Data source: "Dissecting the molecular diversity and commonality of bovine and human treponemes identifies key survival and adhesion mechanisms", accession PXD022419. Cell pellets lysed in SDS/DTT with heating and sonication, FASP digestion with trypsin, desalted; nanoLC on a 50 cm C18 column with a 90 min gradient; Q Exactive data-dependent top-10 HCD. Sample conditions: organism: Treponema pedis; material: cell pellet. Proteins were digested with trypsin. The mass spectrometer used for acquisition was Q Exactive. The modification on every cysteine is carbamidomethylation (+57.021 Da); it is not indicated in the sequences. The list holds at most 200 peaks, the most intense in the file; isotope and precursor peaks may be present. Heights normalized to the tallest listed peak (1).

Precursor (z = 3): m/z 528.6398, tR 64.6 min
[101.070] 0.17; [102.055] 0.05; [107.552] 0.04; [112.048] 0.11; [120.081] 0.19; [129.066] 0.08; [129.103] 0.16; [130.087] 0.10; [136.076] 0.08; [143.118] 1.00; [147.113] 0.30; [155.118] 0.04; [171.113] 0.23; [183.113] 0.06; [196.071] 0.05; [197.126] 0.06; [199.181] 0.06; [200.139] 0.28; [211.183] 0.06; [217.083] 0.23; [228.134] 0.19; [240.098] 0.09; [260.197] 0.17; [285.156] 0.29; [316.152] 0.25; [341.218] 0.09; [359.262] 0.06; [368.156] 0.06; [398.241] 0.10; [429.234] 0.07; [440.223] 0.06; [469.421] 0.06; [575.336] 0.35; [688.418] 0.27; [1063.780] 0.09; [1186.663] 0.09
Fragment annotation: 147.113 y1 +K | 260.197 y2 +I | 359.262 y3 +V | 575.336 y5 +SE | 688.418 y6 +I | 1186.663 y10 | 171.113 b2 +GI | 285.156 b3 +N | 398.241 b4 +L | 129.103 y1-H2O | 130.087 y1-NH3 | 143.118 a2 | 200.139 internal-IN-CO | 217.083 internal-SE | 228.134 internal-IN | 316.152 internal-SEV | 341.218 internal-INL | 429.234 internal-ISEV | 101.070 imm Q | 102.055 imm E
Proposed sequence: GINLLEQQISEVIK, confident
Chemical formula: C70H122N18O23
Theoretical neutral mass: 1582.8930 Da
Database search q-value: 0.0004
Source protein: Histidine kinase/HSP90-like ATPase domain-containing protein (TPE_1496, S6A404)
Position in protein: 50-63
Precursor neutral mass: 1582.898 Da
Order not shown by the fragments: G1-I2, L5-Q8, S10-E11